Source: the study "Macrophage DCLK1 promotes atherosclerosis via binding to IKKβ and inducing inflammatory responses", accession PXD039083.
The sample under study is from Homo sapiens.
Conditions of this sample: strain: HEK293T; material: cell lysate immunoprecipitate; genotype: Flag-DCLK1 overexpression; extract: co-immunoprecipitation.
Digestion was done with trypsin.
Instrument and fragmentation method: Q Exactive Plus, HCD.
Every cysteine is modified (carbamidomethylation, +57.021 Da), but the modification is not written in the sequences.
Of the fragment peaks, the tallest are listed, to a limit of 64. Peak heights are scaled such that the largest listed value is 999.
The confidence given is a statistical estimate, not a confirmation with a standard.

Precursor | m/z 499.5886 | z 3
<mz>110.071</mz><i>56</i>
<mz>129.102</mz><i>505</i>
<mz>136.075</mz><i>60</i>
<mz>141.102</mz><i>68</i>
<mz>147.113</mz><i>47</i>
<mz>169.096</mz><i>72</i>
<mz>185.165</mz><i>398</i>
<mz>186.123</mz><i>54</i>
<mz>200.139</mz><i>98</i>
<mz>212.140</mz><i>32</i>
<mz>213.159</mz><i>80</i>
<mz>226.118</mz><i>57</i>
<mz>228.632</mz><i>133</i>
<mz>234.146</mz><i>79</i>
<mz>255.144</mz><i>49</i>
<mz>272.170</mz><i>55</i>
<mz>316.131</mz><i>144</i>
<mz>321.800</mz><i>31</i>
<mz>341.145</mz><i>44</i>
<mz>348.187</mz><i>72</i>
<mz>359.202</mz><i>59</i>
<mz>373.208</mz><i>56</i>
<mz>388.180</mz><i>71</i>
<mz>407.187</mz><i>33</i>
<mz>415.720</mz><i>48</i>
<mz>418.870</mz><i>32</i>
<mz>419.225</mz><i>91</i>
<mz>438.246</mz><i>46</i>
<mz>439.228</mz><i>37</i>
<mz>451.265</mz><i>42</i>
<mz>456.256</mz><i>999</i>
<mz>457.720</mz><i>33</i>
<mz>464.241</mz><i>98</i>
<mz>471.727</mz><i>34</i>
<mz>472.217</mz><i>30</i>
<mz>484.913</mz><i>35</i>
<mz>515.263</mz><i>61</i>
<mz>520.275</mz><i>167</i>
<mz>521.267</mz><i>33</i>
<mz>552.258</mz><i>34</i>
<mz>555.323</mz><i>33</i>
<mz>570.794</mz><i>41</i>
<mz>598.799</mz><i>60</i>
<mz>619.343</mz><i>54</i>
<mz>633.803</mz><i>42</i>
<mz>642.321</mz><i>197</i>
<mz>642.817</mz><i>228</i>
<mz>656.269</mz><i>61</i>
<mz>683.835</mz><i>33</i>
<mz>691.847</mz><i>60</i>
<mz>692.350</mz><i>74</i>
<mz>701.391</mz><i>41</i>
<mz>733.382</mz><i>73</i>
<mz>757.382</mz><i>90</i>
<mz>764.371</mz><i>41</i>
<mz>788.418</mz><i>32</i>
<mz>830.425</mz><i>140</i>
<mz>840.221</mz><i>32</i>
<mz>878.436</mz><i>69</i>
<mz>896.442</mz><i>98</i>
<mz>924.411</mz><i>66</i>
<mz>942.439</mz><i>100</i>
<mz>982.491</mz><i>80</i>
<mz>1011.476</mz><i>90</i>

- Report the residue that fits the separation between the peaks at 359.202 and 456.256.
  The two peaks differ by 97.054; this matches proline (P), residue mass 97.053.

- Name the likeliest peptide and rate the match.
  AKPAM(ox)PQDSVPSPR, probability 99%

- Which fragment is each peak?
  200.139	b2
228.632	y4²⁺
255.144	y2-NH3
272.170	y2
316.131	int(PAM(ox))
341.145	int(PQD)
359.202	y3
438.246	y4-H2O
439.228	y4-NH3
451.265	b5-CH4SO
456.256	y4
515.263	b5
555.323	y5
656.269	int(PAM(ox)PQD)
757.382	y7
878.436	b9-CH4SO
924.411	b9-H2O
942.439	b9
982.491	y9

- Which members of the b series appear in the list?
  b2, b5 and b9.

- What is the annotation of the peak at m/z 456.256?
  The peak at m/z 456.256 comes from y4, that is, the last 4 residues (PSPR), charge 1+.